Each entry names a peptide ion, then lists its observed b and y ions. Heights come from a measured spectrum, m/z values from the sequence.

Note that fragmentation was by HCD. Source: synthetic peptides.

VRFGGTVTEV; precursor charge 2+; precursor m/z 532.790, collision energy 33
717.404,100[b7] 618.336,99[b6] 818.452,71[b8] 947.495,65[b9] 118.086,38[y1] 409.730,22[b8 2+]
348.177,13[y3] 247.129,12[y2] 256.177,9[b2] 517.288,9[b5] 309.672,5[b6 2+] 460.267,4[b4]
359.206,3[b7 2+] 474.251,3[b9 2+] 403.245,2[b3] 965.505,2[y9]

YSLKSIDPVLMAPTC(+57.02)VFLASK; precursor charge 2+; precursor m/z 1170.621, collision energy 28
807.425,100[b7] 1533.817,45[y14] 1022.534,36[y9] 1093.571,27[y10] 579.314,18[b5] 692.398,18[b6]
1224.612,18[y11] 492.282,9[b4] 565.334,9[y5] 664.403,9[y6] 989.031,9[y18 2+] 1003.546,9[b9]
1318.708,9[b12] 1337.696,9[y12] 1648.844,9[y15]

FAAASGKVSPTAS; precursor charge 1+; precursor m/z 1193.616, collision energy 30
732.404,100[b8] 819.436,67[b9] 633.336,35[b7] 290.150,22[b3] 1088.573,14[b12] 462.219,12[y5]
448.219,11[b5] 505.241,11[b6] 689.383,11[y7] 833.436,11[y9] 904.473,11[y10] 746.404,10[y8]
361.187,9[b4]